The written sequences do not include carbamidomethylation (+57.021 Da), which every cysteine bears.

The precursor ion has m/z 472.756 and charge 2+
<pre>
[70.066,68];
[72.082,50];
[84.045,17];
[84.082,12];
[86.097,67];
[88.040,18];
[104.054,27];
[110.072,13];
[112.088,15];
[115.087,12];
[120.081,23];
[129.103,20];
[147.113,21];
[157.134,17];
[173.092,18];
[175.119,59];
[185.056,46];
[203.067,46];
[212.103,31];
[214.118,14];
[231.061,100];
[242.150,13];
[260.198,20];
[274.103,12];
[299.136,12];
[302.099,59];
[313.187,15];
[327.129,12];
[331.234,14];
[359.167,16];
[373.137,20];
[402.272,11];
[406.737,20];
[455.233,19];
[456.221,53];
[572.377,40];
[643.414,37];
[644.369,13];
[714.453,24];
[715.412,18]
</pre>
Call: DDAAVAAALK
Chance of being right: 99%
PTMs: none
Molecular formula: C40H69N11O15
Cleavages seen: 7 of 9
Protein: ABC transporter related protein (Pden_1360, A1B1R7)
Residues: 117-126
Observed mass: 943.497 Da
Fragment annotation: immonium V = 72.082; immonium K-NH3 = 84.082; immonium L/I = 86.097; a1 = 88.040; y1-H2O = 129.103; y1 = 147.113; a2 = 203.067; int(AAA) = 214.118; b2 = 231.061; int(AAV) = 242.150; y2 = 260.198; a3 = 274.103; b3 = 302.099; int(AAVA) = 313.187; y3 = 331.234; b4 = 373.137; y4 = 402.272; y6 = 572.377; y7 = 643.414; y8 = 714.453

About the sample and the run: Sample: Paracoccus denitrificans PD1222. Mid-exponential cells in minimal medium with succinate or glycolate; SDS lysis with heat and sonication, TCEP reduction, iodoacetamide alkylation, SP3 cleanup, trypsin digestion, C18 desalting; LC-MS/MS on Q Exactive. Sample details: strain: PD1222; material: cells; time: mid-exponential phase; extract: SDS lysate, tryptic peptides (SP3). Peptides were produced with trypsin as the protease. Instrument of acquisition: Q Exactive.